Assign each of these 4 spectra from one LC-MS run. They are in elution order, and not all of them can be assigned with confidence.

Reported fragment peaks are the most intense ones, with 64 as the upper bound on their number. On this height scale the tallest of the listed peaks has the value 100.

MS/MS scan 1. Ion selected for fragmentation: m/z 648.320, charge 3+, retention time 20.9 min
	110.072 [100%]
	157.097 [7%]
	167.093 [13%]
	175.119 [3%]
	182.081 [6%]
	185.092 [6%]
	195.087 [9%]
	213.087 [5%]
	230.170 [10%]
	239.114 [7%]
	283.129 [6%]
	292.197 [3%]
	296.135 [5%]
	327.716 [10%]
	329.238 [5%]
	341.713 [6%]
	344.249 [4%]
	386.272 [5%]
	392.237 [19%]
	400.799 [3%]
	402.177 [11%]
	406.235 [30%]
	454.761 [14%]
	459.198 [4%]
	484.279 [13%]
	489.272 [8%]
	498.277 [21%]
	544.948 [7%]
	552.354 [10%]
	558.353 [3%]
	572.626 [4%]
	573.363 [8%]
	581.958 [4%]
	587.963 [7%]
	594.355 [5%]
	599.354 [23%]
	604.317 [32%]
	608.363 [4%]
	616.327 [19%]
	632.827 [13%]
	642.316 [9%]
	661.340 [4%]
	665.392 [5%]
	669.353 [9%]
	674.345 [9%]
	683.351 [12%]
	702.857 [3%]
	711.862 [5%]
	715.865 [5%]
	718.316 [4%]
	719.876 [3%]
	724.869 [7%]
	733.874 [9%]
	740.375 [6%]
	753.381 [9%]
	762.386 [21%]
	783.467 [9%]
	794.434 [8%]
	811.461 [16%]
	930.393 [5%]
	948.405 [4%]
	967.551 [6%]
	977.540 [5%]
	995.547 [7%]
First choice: (tmt)-RPGAAEPSPDGTTGHTY - confident, 99%
Bonds covered: 12 of 16
Termini: one end was not made by the enzyme
Residues the ladder does not order: P2-A5, P9-D10
Fragment matches: immonium H at 110.072, internal PS-CO at 157.097, internal GH-CO at 167.093, y1 at 182.081, internal PS at 185.092, internal GH at 195.087, internal PD at 213.087, whole tag at 230.170, internal HT at 239.114, y2 at 283.129, internal TGH at 296.135, b5++ at 341.713, b1 at 386.272, y3-H2O at 402.177, b6++ at 406.235, b7++ at 454.761, y4-H2O at 459.198, b8-H2O++ at 489.272, b8++ at 498.277, b4-NH3 at 594.355, b10++ at 604.317, b11++ at 632.827, precursor-H2O+++ at 642.316, b5-NH3 at 665.392, b12-H2O++ at 674.345, b12++ at 683.351, y7-H2O at 718.316, b13-H2O++ at 724.869, b13++ at 733.874, b14-H2O++ at 753.381, b14++ at 762.386, a6 at 783.467, b6-NH3 at 794.434, b6 at 811.461, y9-H2O at 930.393, y9 at 948.405, a8 at 967.551, b8-H2O at 977.540, b8 at 995.547

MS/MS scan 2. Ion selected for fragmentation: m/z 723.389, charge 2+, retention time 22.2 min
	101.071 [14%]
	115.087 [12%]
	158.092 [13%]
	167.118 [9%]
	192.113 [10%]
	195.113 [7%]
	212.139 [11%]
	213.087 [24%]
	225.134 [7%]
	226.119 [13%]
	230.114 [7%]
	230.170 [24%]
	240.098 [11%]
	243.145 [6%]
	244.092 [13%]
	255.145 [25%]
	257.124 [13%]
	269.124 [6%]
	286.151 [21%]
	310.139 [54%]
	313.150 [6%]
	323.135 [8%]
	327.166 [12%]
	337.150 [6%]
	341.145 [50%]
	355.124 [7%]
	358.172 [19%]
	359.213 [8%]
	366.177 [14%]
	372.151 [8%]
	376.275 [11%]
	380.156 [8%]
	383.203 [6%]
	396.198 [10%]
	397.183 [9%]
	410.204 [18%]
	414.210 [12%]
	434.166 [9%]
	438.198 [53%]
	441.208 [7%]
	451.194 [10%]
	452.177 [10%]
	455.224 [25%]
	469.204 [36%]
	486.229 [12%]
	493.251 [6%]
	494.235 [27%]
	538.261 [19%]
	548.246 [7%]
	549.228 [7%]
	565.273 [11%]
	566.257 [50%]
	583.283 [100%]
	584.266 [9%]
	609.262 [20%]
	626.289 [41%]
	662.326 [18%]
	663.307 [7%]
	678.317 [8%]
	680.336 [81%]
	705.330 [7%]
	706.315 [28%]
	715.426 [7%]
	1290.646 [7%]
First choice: none found

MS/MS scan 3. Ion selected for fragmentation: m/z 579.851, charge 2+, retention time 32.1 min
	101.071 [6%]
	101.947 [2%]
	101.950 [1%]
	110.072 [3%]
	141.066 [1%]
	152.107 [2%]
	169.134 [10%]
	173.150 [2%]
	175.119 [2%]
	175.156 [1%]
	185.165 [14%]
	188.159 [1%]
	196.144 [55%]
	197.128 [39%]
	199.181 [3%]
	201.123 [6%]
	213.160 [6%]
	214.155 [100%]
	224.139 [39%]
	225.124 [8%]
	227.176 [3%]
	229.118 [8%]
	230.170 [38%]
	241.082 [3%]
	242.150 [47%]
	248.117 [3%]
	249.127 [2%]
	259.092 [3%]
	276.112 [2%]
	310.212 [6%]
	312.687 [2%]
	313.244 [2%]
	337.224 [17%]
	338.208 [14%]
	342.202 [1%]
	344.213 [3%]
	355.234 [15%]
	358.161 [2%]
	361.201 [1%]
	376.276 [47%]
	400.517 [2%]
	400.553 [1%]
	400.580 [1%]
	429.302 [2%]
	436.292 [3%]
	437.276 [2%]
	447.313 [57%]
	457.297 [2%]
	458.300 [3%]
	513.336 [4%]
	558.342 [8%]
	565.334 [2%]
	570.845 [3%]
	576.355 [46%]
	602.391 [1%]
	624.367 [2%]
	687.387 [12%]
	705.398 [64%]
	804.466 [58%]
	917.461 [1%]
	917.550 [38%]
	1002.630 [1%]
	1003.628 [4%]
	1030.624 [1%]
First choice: QIIVEEAK(tmt) - confident, 99%
Bonds covered: 6 of 7
Residues the ladder does not order: Q1-I2
Fragment matches: a1 at 101.071, internal IV-CO at 185.165, internal II-CO at 199.181, internal VE-CO at 201.123, internal IV at 213.160, a2 at 214.155, b2-H2O at 224.139, b2-NH3 at 225.124, internal II at 227.176, internal VE at 229.118, whole tag at 230.170, internal EE-H2O at 241.082, b2 at 242.150, internal EE at 259.092, b3-H2O at 337.224, b3-NH3 at 338.208, internal IVE at 342.202, b3 at 355.234, internal VEE at 358.161, y1 at 376.276, y2-H2O at 429.302, b4-H2O at 436.292, b4-NH3 at 437.276, y2 at 447.313, y3-H2O at 558.342, b5-H2O at 565.334, precursor-H2O++ at 570.845, y3 at 576.355, y4-H2O at 687.387, y4 at 705.398, y5 at 804.466, y6 at 917.550

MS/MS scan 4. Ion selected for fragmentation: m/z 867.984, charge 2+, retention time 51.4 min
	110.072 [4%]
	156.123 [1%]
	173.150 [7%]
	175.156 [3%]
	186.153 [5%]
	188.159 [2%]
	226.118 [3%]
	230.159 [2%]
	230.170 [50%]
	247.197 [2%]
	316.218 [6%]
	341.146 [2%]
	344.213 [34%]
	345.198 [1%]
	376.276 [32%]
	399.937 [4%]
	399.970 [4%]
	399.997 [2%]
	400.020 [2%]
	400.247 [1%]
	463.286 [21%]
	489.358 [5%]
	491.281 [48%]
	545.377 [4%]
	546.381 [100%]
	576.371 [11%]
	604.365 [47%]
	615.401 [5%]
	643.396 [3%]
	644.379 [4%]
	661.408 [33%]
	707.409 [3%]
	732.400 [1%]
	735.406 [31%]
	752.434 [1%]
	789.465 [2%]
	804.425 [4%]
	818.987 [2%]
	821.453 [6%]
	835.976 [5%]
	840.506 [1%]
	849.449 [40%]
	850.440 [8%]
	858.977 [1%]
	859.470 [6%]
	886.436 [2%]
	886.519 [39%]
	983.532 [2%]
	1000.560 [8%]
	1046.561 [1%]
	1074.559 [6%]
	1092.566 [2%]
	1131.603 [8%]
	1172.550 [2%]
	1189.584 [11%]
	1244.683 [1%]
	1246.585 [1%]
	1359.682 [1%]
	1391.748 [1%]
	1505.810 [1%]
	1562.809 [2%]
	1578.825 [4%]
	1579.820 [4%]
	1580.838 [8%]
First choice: (tmt)-NFLMNPQN(deam)GLK(tmt) - confident, 99%
Bonds covered: 10 of 10
Residues the ladder does not order: none
Fragment matches: internal PQ at 226.118, whole tag at 230.170, a1 at 316.218, internal PQN(deam) at 341.146, b1 at 344.213, y1 at 376.276, a2 at 463.286, y2 at 489.358, b2 at 491.281, y3 at 546.381, a3 at 576.371, b3 at 604.365, y4-H2O at 643.396, y4-NH3 at 644.379, y4 at 661.408, a4 at 707.409, b4 at 735.406, y5 at 789.465, a5 at 821.453, b5 at 849.449, precursor-H2O++ at 858.977, precursor-NH3++ at 859.470, y6 at 886.519, y7-NH3 at 983.532, y7 at 1000.560, a7 at 1046.561, b7 at 1074.559, y8 at 1131.603, b8-NH3 at 1172.550, b8 at 1189.584, y9 at 1244.683, b10 at 1359.682, y10 at 1391.748

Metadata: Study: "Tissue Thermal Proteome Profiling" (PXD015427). The origin of the sample is Rattus norvegicus. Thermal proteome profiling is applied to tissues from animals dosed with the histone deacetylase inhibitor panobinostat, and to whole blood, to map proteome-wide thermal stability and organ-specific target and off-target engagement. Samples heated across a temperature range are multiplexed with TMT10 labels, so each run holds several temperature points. Protease used: trypsin. Instrument: Q Exactive (fragmentation by HCD).